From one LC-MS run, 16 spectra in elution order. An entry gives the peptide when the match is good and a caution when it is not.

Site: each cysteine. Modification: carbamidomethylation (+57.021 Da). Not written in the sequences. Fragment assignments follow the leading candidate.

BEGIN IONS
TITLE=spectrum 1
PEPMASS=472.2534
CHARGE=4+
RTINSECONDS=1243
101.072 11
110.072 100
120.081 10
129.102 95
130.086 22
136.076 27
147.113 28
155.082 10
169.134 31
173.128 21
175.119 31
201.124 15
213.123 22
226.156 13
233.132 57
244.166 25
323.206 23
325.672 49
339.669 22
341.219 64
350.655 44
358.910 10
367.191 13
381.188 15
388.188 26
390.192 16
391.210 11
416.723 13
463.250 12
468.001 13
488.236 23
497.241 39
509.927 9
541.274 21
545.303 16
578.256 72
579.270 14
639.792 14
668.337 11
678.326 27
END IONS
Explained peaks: 110.072: immonium H, 129.102: y1-H2O, 130.086: y1-NH3, 147.113: y1, 226.156: y2-H2O, 244.166: y2, 323.206: y3-H2O, 339.669: b6++, 341.219: y3, 381.188: b7-H2O++, 390.192: b7++, 488.236: b9-H2O++, 497.241: b9++, 541.274: b5, 545.303: y10-H2O++, 678.326: b6
Interpretation: AERPSHTVDISSHKPPK
Est. probability: 90%
Mass error: +2.1 ppm; Protein match: Ras-related protein Rab-20 (RAB20, Q9NX57); Measured neutral mass: 1884.984 Da

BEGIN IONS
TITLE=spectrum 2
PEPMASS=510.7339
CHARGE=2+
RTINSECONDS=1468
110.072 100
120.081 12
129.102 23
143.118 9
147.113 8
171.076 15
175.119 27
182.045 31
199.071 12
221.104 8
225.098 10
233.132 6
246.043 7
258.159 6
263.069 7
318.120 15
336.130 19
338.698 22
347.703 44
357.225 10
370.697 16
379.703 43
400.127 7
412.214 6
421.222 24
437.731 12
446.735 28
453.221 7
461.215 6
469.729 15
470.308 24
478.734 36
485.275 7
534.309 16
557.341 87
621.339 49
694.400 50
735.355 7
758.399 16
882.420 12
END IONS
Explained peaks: 110.072: immonium H, 175.119: y1, 199.071: b2-CH4SO, 263.069: b2, 336.130: b3-CH4SO, 347.703: y6-CH4SO++, 357.225: y3-CH4SO, 370.697: y6-H2O++, 379.703: y6++, 400.127: b3, 421.222: y3, 453.221: y7++, 470.308: y4-CH4SO, 478.734: parent-CH4SO++, 534.309: y4, 557.341: y5-CH4SO, 621.339: y5, 694.400: y6-CH4SO, 758.399: y6
Interpretation: DM(ox)HSLVM(ox)R
Est. probability: 99%
Mass error: +0.4 ppm; Protein match: SPRY domain-containing protein 7 (SPRYD7, Q5W111); Measured neutral mass: 1019.453 Da

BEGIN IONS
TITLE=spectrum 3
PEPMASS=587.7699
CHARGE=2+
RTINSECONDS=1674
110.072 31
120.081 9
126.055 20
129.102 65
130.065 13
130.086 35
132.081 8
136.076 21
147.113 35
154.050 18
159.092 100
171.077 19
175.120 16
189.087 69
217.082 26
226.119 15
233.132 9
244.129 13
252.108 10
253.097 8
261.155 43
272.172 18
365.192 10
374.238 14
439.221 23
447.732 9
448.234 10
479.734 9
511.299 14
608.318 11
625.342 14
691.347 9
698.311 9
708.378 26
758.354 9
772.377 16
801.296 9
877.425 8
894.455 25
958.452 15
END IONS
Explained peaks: 110.072: immonium H, 129.102: y1-H2O, 130.086: y1-NH3, 147.113: y1, 159.092: immonium W, 189.087: a2, 217.082: b2, 244.129: y2-NH3, 252.108: internal-NH, 261.155: y2, 365.192: internal-NHI, 374.238: y3, 447.732: y7-CH4SO++, 448.234: y7-CH4SO++ isotope, 479.734: y7++, 511.299: y4, 608.318: y5-NH3, 625.342: y5, 708.378: y6-CH4SO, 772.377: y6, 801.296: b6, 894.455: y7-CH4SO, 958.452: y7
Interpretation: SEWM(ox)NHINK
Est. probability: 99%
Mass error: +1.3 ppm; Protein match: Pleckstrin homology domain-containing family F member 2 (PLEKHF2, Q9H8W4); Measured neutral mass: 1173.525 Da

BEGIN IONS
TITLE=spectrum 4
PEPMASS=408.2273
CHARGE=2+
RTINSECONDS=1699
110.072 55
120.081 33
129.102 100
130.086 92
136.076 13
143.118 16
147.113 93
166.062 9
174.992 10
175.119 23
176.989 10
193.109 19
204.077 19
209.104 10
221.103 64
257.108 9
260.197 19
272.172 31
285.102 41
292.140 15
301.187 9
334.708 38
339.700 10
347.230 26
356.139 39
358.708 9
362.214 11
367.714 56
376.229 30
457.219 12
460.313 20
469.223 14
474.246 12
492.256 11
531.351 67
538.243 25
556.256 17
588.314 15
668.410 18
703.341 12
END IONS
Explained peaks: 110.072: immonium H, 129.102: y1-H2O, 130.086: y1-NH3, 147.113: y1, 209.104: internal-HA, 221.103: b2-CH4SO, 257.108: a2, 260.197: y2, 285.102: b2, 292.140: b3-CH4SO, 334.708: y6++, 347.230: y3, 356.139: b3, 376.229: parent-CH4SO++, 460.313: y4, 469.223: b4, 492.256: b5-CH4SO, 531.351: y5, 538.243: b5-H2O, 556.256: b5, 668.410: y6
Interpretation: M(ox)HALSLK
Est. probability: 99%
Mass error: +3.6 ppm; Protein match: Nuclear pore complex protein Nup155 (NUP155, O75694); Measured neutral mass: 814.440 Da

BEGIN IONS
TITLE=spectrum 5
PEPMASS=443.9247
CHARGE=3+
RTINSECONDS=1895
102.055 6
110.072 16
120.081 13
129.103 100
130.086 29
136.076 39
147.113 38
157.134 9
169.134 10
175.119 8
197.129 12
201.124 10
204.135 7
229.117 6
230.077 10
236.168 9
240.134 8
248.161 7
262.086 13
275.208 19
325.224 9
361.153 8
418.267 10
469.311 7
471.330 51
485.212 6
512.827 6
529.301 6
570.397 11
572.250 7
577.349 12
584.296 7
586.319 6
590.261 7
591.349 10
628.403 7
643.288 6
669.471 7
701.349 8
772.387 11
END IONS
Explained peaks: 129.103: y1-H2O, 130.086: y1-NH3, 147.113: y1, 236.168: y4++, 262.086: b2, 275.208: y2, 325.224: internal-PVK, 361.153: b3, 471.330: y4, 570.397: y5, 572.250: b5-H2O, 590.261: b5, 643.288: b6-H2O, 669.471: y6
Interpretation: NM(ox)VQTAVVPVKK
Est. probability: 99%
Mass error: +2.8 ppm; Protein match: Nuclear inhibitor of protein phosphatase 1 (PPP1R8, Q12972); Measured neutral mass: 1328.752 Da

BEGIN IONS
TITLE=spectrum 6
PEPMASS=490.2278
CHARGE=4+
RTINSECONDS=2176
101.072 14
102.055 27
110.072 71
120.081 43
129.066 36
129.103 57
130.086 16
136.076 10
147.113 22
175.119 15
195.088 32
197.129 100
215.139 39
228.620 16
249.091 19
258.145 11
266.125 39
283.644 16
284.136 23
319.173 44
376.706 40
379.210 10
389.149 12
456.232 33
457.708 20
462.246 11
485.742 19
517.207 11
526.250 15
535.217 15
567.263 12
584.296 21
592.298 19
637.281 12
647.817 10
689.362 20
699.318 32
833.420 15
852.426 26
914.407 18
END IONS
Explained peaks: 101.072: immonium Q, 102.055: a1, 110.072: immonium H, 120.081: immonium F, 129.066: internal-AG, 175.119: y1, 195.088: internal-GH, 215.139: a2, 228.620: y4++, 266.125: internal-QH, 283.644: y5-H2O++, 284.136: y5-NH3++, 319.173: y3, 379.210: internal-IAGH, 456.232: y4, 457.708: y8++, 567.263: y5-NH3, 584.296: y5, 699.318: y6, 833.420: b8-CH4SO, 914.407: y8
Interpretation: EIAGHIM(ox)EFSQDQHGSR
Est. probability: 90%
Mass error: +3.7 ppm; Protein match: Pumilio homolog 1 (PUM1, Q14671); Measured neutral mass: 1956.882 Da

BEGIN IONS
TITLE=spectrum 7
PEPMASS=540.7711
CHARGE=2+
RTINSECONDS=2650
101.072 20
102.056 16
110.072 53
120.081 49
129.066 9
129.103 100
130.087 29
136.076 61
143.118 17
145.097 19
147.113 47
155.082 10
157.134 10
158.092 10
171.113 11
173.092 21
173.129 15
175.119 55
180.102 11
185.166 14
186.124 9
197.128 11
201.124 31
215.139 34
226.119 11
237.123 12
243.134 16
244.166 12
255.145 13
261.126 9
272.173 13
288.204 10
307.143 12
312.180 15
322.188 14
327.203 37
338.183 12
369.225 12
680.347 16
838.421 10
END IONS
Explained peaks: 102.056: immonium E, 129.103: y1-H2O, 130.087: y1-NH3, 136.076: immonium Y, 147.113: y1, 215.139: a2, 243.134: b2, 307.143: y2, 680.347: y5, 838.421: y7
Interpretation: LEGTPYLCK
Est. probability: 90%
Mass error: -4.1 ppm; Protein match: Disco-interacting protein 2 homolog A (DIP2A, Q14689); Measured neutral mass: 1079.528 Da

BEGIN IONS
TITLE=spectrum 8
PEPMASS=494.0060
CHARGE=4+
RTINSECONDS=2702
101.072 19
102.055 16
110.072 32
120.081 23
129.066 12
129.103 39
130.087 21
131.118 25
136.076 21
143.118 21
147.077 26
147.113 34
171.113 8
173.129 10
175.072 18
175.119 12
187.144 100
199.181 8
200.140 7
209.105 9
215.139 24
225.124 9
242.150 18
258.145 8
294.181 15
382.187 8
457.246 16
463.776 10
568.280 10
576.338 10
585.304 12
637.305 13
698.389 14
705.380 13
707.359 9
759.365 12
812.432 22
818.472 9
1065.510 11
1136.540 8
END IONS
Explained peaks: 101.072: immonium Q, 102.055: immonium E, 110.072: immonium H, 120.081: immonium F, 129.066: internal-GA, 129.103: y1-H2O, 130.087: y1-NH3, 147.113: y1, 187.144: a2, 209.105: internal-HA, 215.139: b2, 242.150: internal-LQ, 258.145: y2-H2O, 382.187: internal-PFH, 637.305: y12++, 707.359: y6, 759.365: y14++, 1065.510: y10, 1136.540: y11
Interpretation: TLLQPFHATGAESDKTEK
Est. probability: 90%
Mass error: +2.4 ppm; Protein match: Ral GTPase-activating protein subunit alpha-1 (RALGAPA1, Q6GYQ0); Measured neutral mass: 1971.995 Da

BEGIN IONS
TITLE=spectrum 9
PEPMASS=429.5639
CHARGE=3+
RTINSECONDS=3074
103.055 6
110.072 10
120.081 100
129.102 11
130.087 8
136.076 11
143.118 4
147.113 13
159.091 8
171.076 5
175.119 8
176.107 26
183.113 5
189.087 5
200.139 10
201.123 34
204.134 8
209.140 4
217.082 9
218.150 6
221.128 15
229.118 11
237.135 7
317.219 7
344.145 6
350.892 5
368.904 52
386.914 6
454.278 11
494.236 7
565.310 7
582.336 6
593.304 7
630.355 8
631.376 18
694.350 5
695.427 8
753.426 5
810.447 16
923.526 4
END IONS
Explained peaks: 110.072: immonium H, 120.081: immonium F, 129.102: y1-H2O, 130.087: y1-NH3, 147.113: y1, 189.087: internal-TD-CO, 200.139: y2-H2O, 201.123: y2-NH3, 209.140: internal-HV-CO, 217.082: internal-TD, 218.150: y2, 221.128: a2, 229.118: internal-DL, 237.135: internal-HV, 317.219: y3, 344.145: internal-DLD, 454.278: y4, 494.236: internal-DLQH, 565.310: y5-NH3, 582.336: y5, 695.427: y6, 810.447: y7, 923.526: y8
Interpretation: FTDLDLQHVAK
Est. probability: 99%
Mass error: +2.5 ppm; Protein match: Peroxisomal ATPase PEX1 (PEX1, O43933); Measured neutral mass: 1285.670 Da

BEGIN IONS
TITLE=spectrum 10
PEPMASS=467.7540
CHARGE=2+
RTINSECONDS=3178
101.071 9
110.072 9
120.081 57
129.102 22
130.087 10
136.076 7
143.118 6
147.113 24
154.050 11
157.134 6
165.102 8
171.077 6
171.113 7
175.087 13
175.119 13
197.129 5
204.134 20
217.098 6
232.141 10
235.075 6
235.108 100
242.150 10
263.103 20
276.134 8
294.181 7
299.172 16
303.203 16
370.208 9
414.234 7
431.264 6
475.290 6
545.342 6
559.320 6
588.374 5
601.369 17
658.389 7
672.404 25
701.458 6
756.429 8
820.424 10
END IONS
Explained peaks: 101.071: immonium Q, 120.081: immonium F, 129.102: y1-H2O, 130.087: y1-NH3, 143.118: internal-GI-CO, 147.113: y1, 171.113: internal-GI, 204.134: y2, 235.108: a2, 242.150: internal-IQ, 263.103: b2, 276.134: internal-FAG, 299.172: internal-GIQ, 303.203: y3, 370.208: internal-AGIQ, 414.234: y4-NH3, 431.264: y4, 601.369: y6, 672.404: y7
Interpretation: DFAGIQVGK
Est. probability: 99%
Mass error: +1.6 ppm; Protein match: Specifically androgen-regulated gene protein (SARG, Q9BW04); Measured neutral mass: 933.493 Da

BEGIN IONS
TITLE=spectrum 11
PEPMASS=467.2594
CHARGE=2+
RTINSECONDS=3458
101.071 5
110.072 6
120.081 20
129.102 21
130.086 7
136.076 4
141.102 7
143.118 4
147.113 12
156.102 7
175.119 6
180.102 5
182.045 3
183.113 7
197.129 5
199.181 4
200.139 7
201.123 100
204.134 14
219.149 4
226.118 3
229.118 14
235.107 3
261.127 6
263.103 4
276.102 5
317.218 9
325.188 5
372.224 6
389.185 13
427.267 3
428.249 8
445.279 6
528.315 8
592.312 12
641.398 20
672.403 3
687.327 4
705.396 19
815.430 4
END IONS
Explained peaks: 101.071: immonium Q, 129.102: y1-H2O, 130.086: y1-NH3, 147.113: y1, 201.123: a2, 204.134: y2, 229.118: b2, 261.127: internal-LM(ox), 276.102: internal-M(ox)Q, 317.218: y3, 389.185: internal-LM(ox)Q, 427.267: y4-H2O, 428.249: y4-NH3, 445.279: y4, 528.315: y5-CH4SO, 592.312: y5, 641.398: y6-CH4SO, 705.396: y6
Interpretation: DILM(ox)QIGK
Est. probability: 99%
Mass error: +4.4 ppm; Protein match: Dimethyladenosine transferase 2, mitochondrial (TFB2M, Q9H5Q4); Measured neutral mass: 932.504 Da

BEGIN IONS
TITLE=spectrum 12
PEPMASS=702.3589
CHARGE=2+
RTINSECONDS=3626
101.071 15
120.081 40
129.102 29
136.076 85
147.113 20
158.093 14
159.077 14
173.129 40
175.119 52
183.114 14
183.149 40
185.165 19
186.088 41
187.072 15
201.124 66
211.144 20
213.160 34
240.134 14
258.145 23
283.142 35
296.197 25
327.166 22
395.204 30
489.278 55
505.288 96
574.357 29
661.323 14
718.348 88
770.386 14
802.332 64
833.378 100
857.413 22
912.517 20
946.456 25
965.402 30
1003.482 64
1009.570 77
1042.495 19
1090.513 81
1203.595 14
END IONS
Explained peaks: 158.093: y1-NH3, 173.129: a2, 175.119: y1, 183.114: b2-H2O, 201.124: b2, 240.134: internal-LSG-H2O, 258.145: internal-LSG, 296.197: b3-H2O, 489.278: y4, 661.323: y6, 718.348: y7, 833.378: y8, 946.456: y9, 1003.482: y10, 1090.513: y11, 1203.595: y12
Interpretation: LSLSGLDGGDSINR
Est. probability: 99%
Mass error: -1.4 ppm; Protein match: Ubiquitin carboxyl-terminal hydrolase 34 (USP34, Q70CQ2); Measured neutral mass: 1402.703 Da

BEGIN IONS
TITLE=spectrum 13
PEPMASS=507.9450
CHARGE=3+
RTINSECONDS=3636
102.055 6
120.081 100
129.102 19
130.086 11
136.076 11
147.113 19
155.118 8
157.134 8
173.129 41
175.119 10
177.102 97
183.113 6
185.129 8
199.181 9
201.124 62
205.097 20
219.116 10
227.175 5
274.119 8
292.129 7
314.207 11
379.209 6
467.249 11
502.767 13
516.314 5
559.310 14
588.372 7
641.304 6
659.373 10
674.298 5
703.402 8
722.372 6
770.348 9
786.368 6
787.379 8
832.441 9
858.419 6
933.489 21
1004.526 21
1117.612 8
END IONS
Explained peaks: 102.055: immonium E, 120.081: immonium F, 129.102: y1-H2O, 130.086: y1-NH3, 147.113: y1, 157.134: internal-LA-CO, 173.129: internal-SL-CO, 177.102: a2, 183.113: internal-SL-H2O, 185.129: internal-LA, 199.181: internal-LL-CO, 201.124: internal-SL, 205.097: b2, 227.175: internal-LL, 274.119: b3-H2O, 292.129: b3, 314.207: y3-NH3, 467.249: y8++, 502.767: y9++, 559.310: y10++, 588.372: y5, 659.373: y12++, 703.402: y6, 832.441: y7, 933.489: y8, 1004.526: y9, 1117.612: y10
Interpretation: GFSLLATEDKEALK
Est. probability: 99%
Mass error: +3.0 ppm; Protein match: Poly [ADP-ribose] polymerase 1 (PARP1, P09874); Measured neutral mass: 1520.813 Da

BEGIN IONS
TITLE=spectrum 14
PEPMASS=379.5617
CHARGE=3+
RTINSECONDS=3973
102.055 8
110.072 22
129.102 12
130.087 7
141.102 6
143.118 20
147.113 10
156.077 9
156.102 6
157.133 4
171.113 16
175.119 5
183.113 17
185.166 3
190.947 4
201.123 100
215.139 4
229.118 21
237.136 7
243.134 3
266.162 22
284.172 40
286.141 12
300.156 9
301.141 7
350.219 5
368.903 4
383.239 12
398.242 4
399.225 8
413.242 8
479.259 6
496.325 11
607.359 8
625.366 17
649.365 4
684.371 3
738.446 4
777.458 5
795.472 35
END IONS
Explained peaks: 102.055: immonium E, 110.072: immonium H, 129.102: y1-H2O, 130.087: y1-NH3, 143.118: internal-IG-CO, 147.113: y1, 171.113: internal-IG, 201.123: a2, 215.139: internal-LE-CO, 229.118: b2, 237.136: internal-VH, 243.134: internal-LE, 266.162: y2-H2O, 284.172: y2, 286.141: internal-DIG, 300.156: internal-GLE, 350.219: internal-LVH, 383.239: y3, 398.242: y7++, 399.225: b4, 413.242: internal-IGLE, 479.259: internal-ELVH, 496.325: y4, 607.359: y5-H2O, 625.366: y5, 738.446: y6, 777.458: y7-H2O, 795.472: y7
Interpretation: LDIGLELVHK
Est. probability: 99%
Mass error: +2.8 ppm; Protein match: Tudor and KH domain-containing protein (TDRKH, Q9Y2W6); Measured neutral mass: 1135.663 Da

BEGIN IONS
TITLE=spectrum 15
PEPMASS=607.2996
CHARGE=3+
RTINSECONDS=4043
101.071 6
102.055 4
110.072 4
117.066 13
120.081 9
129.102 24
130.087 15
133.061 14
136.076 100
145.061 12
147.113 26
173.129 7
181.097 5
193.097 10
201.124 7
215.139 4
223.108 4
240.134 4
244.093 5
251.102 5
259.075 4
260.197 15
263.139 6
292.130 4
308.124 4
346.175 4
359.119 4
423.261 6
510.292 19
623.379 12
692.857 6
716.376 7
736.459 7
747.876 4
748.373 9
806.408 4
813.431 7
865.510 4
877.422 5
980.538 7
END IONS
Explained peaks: 101.071: immonium Q, 102.055: immonium E, 117.066: a2, 129.102: y1-H2O, 130.087: y1-NH3, 136.076: immonium Y, 145.061: b2, 147.113: y1, 173.129: internal-LS-CO, 201.124: internal-LS, 223.108: internal-SY-CO, 251.102: internal-SY, 260.197: y2, 292.130: internal-YQ, 308.124: b3, 423.261: y3, 510.292: y4, 623.379: y5, 692.857: y11++, 736.459: y6, 747.876: y12-H2O++, 748.373: y12-NH3++, 865.510: y7, 980.538: y8
Interpretation: SGYQM(ox)EKDELLSYIK
Est. probability: 99%
Mass error: +3.3 ppm; Protein match: CCA tRNA nucleotidyltransferase 1, mitochondrial (TRNT1, Q96Q11); Measured neutral mass: 1818.877 Da

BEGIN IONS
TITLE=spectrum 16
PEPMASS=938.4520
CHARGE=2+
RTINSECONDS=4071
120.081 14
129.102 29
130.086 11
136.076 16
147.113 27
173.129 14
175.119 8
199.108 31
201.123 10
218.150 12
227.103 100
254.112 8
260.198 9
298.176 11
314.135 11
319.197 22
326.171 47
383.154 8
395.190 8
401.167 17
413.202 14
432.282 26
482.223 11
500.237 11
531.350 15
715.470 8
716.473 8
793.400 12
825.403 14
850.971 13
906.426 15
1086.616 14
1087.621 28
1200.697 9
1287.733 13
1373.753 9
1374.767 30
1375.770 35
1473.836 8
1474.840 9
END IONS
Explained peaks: 120.081: immonium F, 129.102: y1-H2O, 130.086: y1-NH3, 147.113: y1, 199.108: a2, 227.103: b2, 314.135: internal-PDT, 413.202: internal-VPDT, 793.400: y15-CH4SO++, 825.403: y15++, 906.426: y8
Interpretation: EPPPGM(ox)FVVPDTVDMTK
Est. probability: 55%
Measured neutral mass: 1874.889 Da

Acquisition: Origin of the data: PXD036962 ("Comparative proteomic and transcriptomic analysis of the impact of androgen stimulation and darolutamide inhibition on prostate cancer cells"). Sample: Homo sapiens. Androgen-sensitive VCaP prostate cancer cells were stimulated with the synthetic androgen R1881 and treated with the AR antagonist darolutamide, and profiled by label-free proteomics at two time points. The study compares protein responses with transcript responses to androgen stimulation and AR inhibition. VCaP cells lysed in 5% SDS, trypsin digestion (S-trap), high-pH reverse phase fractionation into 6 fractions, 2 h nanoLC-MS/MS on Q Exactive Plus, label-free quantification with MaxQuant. Experimental condition: strain: VCaP; material: prostate cancer cell line. The proteins had been digested by trypsin. The instrument was Q Exactive Plus, and the fragmentation method was HCD.